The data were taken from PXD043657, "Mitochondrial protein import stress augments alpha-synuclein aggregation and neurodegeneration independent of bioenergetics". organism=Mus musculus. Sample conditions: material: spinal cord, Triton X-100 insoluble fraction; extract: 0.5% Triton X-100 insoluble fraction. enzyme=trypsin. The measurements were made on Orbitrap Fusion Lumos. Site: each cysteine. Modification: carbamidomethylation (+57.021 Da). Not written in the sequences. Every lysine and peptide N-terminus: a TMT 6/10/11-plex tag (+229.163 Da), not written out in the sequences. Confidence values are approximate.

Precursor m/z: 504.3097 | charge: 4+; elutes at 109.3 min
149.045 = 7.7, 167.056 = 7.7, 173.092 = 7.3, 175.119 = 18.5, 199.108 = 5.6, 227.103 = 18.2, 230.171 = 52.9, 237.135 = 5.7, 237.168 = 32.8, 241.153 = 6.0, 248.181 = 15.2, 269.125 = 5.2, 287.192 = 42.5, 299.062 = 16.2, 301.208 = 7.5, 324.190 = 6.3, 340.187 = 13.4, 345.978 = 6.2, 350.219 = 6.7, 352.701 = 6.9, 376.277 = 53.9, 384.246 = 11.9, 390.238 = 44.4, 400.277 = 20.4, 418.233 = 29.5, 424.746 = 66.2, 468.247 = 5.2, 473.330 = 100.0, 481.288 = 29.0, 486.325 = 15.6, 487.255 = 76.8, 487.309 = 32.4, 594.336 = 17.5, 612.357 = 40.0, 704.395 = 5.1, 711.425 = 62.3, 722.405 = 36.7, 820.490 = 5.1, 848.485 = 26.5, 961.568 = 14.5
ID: AVPDVHLPELQLPK 0.99
PTMs: only the fixed ones | Monoisotopic mass: 2013.2028 Da | Share of listed intensity explained: 59% | Source protein: Periaxin (Prx, O55103) | Precursor neutral mass: 2013.210 Da
Fragment matches:
m/z 199.108: internal-PE-CO
m/z 227.103: internal-PE
m/z 230.171: tag ion
m/z 237.135: internal-VH
m/z 237.168: y2++
m/z 301.208: b1+
m/z 340.187: internal-LPE
m/z 350.219: internal-VHL
m/z 376.277: y1+
m/z 400.277: b2+
m/z 424.746: b6++
m/z 468.247: internal-PELQ
m/z 473.330: y2+
m/z 481.288: b7++
m/z 594.336: b9++
m/z 612.357: b4+
m/z 711.425: b5+
m/z 820.490: a6+
m/z 848.485: b6+
m/z 961.568: b7+